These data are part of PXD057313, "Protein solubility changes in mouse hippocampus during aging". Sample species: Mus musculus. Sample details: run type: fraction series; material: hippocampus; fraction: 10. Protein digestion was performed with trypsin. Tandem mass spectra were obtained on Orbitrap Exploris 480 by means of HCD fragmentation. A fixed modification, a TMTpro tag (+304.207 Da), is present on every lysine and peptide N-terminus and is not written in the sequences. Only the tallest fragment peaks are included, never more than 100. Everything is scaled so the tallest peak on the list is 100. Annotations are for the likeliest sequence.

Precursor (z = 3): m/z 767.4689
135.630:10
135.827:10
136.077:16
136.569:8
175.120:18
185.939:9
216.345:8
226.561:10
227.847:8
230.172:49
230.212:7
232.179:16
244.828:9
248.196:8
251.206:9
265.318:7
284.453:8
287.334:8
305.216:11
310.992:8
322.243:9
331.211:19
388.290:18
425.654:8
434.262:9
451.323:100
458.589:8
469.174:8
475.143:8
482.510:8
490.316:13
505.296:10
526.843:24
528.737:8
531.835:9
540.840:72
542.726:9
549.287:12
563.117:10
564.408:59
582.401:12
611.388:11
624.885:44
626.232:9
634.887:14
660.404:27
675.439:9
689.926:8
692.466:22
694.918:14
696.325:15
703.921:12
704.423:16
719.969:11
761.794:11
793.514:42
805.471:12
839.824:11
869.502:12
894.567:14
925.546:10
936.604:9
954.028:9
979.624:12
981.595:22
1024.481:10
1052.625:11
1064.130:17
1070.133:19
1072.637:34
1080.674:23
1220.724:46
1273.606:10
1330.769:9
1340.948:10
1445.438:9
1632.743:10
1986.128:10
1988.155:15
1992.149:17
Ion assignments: 451.323: y1 +K, 564.408: y2 +L, 692.466: y3 +Q, 793.514: y4 +T, 894.567: y5 +T, 981.595: y6 +S, 1052.625: y7 +A, 1220.724: y9 +PA, 979.624: b3 +KQN, 490.316: b3++, 1080.674: b4 +T, 540.840: b4++, 624.885: b6++ +PA, 660.404: b7++ +A, 703.921: b8++ +S, 925.546: b12++, 675.439: y3-NH3, 531.835: b4-H2O++, 694.918: b8-H2O++, 761.794: parent-NH3+++, 305.216: whole tag, 704.423: b8++ M+1
Best hit: KQNTPAASTTQLK (99%)
Mods: only the fixed ones; Monoisotopic mass: 2299.3681 Da; Precursor error: +7.3 ppm; Matched intensity: 46%; Source protein: Coiled-coil and C2 domain-containing protein 1A (Cc2d1a, Q8K1A6); Position in protein: 445-457; Neutral mass: 2299.385 Da